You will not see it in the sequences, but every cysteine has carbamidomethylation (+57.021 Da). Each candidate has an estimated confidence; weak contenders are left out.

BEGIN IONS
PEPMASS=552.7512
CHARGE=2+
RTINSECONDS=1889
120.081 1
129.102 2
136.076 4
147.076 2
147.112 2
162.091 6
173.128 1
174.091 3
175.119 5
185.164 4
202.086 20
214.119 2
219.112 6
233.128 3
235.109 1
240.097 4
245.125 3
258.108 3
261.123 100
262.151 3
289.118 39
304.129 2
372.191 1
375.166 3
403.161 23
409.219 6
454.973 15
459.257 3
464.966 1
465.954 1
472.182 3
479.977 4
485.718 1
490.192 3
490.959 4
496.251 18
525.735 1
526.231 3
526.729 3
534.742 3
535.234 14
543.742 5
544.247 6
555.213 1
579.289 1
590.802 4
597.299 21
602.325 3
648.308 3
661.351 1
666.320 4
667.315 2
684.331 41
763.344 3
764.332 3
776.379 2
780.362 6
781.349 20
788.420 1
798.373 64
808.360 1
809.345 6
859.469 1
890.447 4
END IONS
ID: (+42.01)-TYNSTSFSR
Certainty: very high, 99%
Monoisotopic mass: 1103.4884 Da | Share of listed intensity explained: 52% | Organism: Homo sapiens | Order taken from the database: T1-Y2
Ions assigned:
175.119	y1+ +R
262.151	y2+ +S
409.219	y3+ +F
496.251	y4+ +S
597.299	y5+ +T
684.331	y6+ +S
798.373	y7+ +N
245.125	y2-NH3+
579.289	y5-H2O+
666.320	y6-H2O+
780.362	y7-H2O+
781.349	y7-NH3+
289.118	b2-H2O+
403.161	b3-H2O+
490.192	b4-H2O+
543.742	parent-H2O++
235.109	internal SF
120.081	immonium F
136.076	immonium Y
544.247	parent-H2O++ M+1

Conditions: Sample organism: Homo sapiens. Proteins were digested with trypsin. Fragmentation | HCD.